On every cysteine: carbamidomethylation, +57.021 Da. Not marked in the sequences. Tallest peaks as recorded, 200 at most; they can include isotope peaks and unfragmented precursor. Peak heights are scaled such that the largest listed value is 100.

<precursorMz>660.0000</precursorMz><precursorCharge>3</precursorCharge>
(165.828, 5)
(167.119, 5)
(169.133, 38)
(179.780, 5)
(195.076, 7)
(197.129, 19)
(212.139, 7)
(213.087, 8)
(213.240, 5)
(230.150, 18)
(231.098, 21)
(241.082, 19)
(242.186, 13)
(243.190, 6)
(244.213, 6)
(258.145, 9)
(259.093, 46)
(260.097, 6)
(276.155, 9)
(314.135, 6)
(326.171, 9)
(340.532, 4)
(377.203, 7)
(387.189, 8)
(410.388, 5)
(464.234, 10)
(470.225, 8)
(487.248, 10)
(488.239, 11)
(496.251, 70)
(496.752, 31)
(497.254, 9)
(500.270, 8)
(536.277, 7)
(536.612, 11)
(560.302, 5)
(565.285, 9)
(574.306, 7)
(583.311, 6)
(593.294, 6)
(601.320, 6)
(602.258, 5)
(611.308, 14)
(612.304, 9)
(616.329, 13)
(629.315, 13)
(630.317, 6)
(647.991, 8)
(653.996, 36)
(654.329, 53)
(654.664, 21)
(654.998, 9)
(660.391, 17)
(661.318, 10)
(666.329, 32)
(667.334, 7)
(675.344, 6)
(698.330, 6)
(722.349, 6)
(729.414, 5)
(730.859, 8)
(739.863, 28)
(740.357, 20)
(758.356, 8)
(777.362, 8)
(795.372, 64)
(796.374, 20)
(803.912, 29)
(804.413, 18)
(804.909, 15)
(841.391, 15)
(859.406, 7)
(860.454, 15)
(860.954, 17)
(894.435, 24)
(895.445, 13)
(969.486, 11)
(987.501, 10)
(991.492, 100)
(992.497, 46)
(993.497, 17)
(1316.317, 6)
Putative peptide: EEIKEETKPVETTSTEK
P(correct): 0.99
Molecular formula: C83H140N20O35; Error: -0.4 ppm; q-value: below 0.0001; Order not shown by the fragments: E16-K17
Labelled peaks:
169.133,PV-CO internal
197.129,PV internal
212.139,TK-H2O internal
230.150,TK internal
231.098,a2
241.082,b2-H2O
242.186,IK internal
258.145,y2-H2O
259.093,b2
260.097,b2 isotope
276.155,y2
326.171,PVE internal
377.203,y3
387.189,KEE internal
464.234,y4
487.248,y9-H2O++
488.239,KEET internal
496.251,y9++
496.752,y9++ isotope
497.254,y9++ 2nd isotope
500.270,b4
536.277,y14+++
536.612,y14+++ isotope
560.302,y10++
565.285,y5
583.311,b10-H2O++
601.320,a5
611.308,b5-H2O
629.315,b5
630.317,b5 isotope
653.996,parent-H2O+++
654.329,parent-NH3+++
654.664,parent-NH3+++ isotope
654.998,parent-NH3+++ 2nd isotope
666.329,y6
667.334,y6 isotope
675.344,y12++
730.859,y13-H2O++
739.863,y13++
758.356,b6
777.362,y7-H2O
795.372,y7
796.374,y7 isotope
803.912,y14++
804.413,y14++ isotope
804.909,y14++ 2nd isotope
841.391,b7-H2O
859.406,b7
860.454,y15++
860.954,y15++ isotope
894.435,y8
895.445,y8 isotope
969.486,b8-H2O
987.501,b8
991.492,y9
992.497,y9 isotope
993.497,y9 2nd isotope

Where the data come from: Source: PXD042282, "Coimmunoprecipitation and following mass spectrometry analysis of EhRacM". Organism: Entamoeba histolytica HM-1:IMSS. Conditions of this sample: strain: HM-1:IMSS; material: trophozoites; genotype: HA-EhRacM overexpression; treatment: DSP crosslinking; medium: BIS medium; extract: anti-HA co-immunoprecipitation eluate. The proteins underwent trypsin digestion. MS/MS acquired on Orbitrap Fusion Lumos.